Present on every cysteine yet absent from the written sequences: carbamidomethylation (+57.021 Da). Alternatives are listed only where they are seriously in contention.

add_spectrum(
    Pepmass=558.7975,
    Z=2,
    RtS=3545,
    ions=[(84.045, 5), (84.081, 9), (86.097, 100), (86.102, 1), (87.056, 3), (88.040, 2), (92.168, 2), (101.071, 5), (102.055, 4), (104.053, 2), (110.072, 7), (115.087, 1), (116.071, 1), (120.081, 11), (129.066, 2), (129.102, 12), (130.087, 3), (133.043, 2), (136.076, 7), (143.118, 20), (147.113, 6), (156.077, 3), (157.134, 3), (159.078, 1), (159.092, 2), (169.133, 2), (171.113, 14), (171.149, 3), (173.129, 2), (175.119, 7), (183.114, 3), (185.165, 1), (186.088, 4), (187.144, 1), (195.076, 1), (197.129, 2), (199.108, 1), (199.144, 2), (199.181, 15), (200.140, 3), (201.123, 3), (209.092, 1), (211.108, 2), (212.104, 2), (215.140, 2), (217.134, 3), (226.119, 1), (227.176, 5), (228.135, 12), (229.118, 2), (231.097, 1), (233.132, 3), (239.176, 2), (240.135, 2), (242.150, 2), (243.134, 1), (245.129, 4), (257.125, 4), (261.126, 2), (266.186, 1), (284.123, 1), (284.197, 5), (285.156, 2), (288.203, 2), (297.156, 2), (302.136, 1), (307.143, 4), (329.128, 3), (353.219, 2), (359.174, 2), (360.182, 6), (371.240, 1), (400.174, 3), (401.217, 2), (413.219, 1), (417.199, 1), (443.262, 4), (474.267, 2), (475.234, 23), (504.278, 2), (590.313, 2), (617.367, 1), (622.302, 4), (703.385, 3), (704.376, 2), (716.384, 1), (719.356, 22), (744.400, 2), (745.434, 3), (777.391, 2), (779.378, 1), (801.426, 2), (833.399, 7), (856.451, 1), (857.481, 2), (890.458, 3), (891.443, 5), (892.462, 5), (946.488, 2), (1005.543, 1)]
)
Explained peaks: 147.113: y1 +K; 307.143: y2 +C; 475.234: y4 +PA; 622.302: y5 +F; 719.356: y6 +P; 360.182: y6^2; 833.399: y7 +N; 417.199: y7^2; 946.488: y8 +I; 171.113: b2 +GI; 284.197: b3 +I; 129.102: y1-H2O; 130.087: y1-NH3; 266.186: b3-H2O; 143.118: a2; 199.181: int II-CO; 200.140: int IN-CO; 212.104: int NP; 217.134: int PF-CO; 227.176: int II; 228.135: int IN; 245.129: int PF; 329.128: int PAC; 359.174: int NPF; 413.219: int PFPA; 84.081: immonium K-NH3; 86.097: immonium L/I; 87.056: immonium N; 120.081: immonium F; 133.043: immonium C(cam)
Assignment: GIINPFPACK, 99%
Monoisotopic mass: 1115.5798 Da
Mass error: +0.6 ppm
Intensity explained: 65%
Backbone bonds with an ion: 7 of 9
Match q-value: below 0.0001
From protein: Kinesin-like protein KIF21A (Kif21a, Q9QXL2)
Protein positions: 1319-1328
Organism: Mus musculus
Neutral mass: 1115.580 Da
Order not fixed by the main ion series: G1-I2, P7-A8

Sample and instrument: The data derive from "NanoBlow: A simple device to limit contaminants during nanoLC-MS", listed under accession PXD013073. The sample was prepared from Mus musculus. Sample details: material: brain tryptic digest; dose: 100 ng peptide injected. Protein cleavage by trypsin. Peptides were fragmented with HCD and the spectra were recorded on Q Exactive.